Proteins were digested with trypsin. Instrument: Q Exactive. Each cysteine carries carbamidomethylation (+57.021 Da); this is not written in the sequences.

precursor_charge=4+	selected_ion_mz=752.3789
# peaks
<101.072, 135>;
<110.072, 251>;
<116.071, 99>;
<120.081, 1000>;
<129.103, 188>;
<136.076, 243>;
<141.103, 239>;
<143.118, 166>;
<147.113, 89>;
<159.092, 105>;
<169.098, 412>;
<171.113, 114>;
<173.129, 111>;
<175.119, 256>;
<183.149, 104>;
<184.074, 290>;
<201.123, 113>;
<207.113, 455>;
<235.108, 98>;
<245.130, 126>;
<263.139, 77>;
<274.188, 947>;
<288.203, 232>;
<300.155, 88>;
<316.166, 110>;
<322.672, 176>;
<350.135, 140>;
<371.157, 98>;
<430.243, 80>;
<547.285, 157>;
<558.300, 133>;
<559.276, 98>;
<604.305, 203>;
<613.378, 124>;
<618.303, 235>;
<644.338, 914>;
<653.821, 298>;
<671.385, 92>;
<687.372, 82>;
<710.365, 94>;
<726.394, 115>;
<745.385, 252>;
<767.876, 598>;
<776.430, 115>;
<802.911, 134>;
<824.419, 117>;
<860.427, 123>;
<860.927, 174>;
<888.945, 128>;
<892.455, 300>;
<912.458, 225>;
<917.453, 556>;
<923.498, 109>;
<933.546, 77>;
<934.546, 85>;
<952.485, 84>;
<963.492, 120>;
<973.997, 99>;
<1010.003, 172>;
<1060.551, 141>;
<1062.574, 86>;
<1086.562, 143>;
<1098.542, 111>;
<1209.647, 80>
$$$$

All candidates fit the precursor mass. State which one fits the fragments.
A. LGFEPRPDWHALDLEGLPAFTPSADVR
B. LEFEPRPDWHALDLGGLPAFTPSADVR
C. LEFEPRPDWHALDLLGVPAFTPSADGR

LGFEPRPDWHALDLEGLPAFTPSADVR (A).

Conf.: very strong
Assigned peaks: imm F = 120.081 | y2 = 274.188 | y6 = 644.338 | b13²⁺ = 767.876 | b16²⁺ = 917.453 | internal PA = 169.098 | y8 = 892.455 | b11²⁺ = 653.821 | y1 = 175.119 | y7 = 745.385 | imm H = 110.072 | internal PA-CO = 141.103 | b10²⁺ = 618.303 | b8 = 912.458 | y6²⁺ = 322.672 | a2 = 143.118 | y5 = 547.285 | y10 = 1060.551 | b15²⁺ = 888.945 | y9 = 963.492 | b14²⁺ = 824.419 | b2 = 171.113 | b9 = 1098.542 | internal PAF = 316.166 | imm W = 159.092 | b17²⁺ = 973.997 | internal PSAD = 371.157 | b12²⁺ = 710.365 | internal ALD = 300.155